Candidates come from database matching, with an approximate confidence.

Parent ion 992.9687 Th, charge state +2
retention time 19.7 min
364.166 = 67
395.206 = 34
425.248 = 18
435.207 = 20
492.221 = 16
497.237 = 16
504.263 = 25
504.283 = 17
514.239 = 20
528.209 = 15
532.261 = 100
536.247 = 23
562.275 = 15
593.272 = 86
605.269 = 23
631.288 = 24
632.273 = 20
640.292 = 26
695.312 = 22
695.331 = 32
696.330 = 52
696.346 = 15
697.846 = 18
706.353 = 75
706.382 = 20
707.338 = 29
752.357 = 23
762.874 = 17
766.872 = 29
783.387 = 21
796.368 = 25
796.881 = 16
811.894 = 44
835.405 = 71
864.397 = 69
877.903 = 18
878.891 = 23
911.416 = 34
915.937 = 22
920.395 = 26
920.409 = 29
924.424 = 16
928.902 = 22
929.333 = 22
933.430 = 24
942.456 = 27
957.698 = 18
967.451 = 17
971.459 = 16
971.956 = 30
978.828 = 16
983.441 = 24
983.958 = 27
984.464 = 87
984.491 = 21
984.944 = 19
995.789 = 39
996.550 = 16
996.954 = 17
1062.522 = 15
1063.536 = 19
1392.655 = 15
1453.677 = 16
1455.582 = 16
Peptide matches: {"TGVHHYGGNNIELGTAC(cam)GK": "99%"}
Molecular formula: C83H129N27O28S
Precursor mass error: +0.4 ppm
Explained intensity: 50%
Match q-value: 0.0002
Measured neutral mass: 1983.923 Da
Assignments:
364.166 = 67 [y3]
395.206 = 34 [b4]
425.248 = 18 [none]
435.207 = 20 [y4]
492.221 = 16 [none]
497.237 = 16 [none]
504.263 = 25 [none]
504.283 = 17 [none]
514.239 = 20 [none]
528.209 = 15 [none]
532.261 = 100 [b5]
536.247 = 23 [y5]
562.275 = 15 [none]
593.272 = 86 [y6]
605.269 = 23 [none]
631.288 = 24 [b12-18^2]
632.273 = 20 [none]
640.292 = 26 [b12^2]
695.312 = 22 [none]
695.331 = 32 [b6]
696.330 = 52 [none]
696.346 = 15 [none]
697.846 = 18 [none]
706.353 = 75 [y7]
706.382 = 20 [none]
707.338 = 29 [none]
752.357 = 23 [b7]
762.874 = 17 [none]
766.872 = 29 [b15-18^2]
783.387 = 21 [none]
796.368 = 25 [none]
796.881 = 16 [none]
811.894 = 44 [none]
835.405 = 71 [y8]
864.397 = 69 [y16^2]
877.903 = 18 [none]
878.891 = 23 [none]
911.416 = 34 [b18-17^2]
915.937 = 22 [none]
920.395 = 26 [none]
920.409 = 29 [none]
924.424 = 16 [none]
928.902 = 22 [none]
929.333 = 22 [none]
933.430 = 24 [y18-18^2]
942.456 = 27 [y18^2]
957.698 = 18 [none]
967.451 = 17 [none]
971.459 = 16 [none]
971.956 = 30 [none]
978.828 = 16 [none]
983.441 = 24 [none]
983.958 = 27 [parent-18^2]
984.464 = 87 [parent-17^2]
984.491 = 21 [none]
984.944 = 19 [none]
995.789 = 39 [none]
996.550 = 16 [none]
996.954 = 17 [none]
1062.522 = 15 [y10]
1063.536 = 19 [none]
1392.655 = 15 [b13]
1453.677 = 16 [y14]
1455.582 = 16 [none]

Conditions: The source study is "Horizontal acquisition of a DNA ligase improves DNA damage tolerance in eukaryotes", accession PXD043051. The sample was sourced from Adineta vaga. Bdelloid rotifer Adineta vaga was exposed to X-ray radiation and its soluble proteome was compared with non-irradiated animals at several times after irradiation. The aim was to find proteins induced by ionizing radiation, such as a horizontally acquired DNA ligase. Experimental condition: material: whole animal soluble protein extract. Cleavage enzyme: trypsin. Source instrument: timsTOF Pro.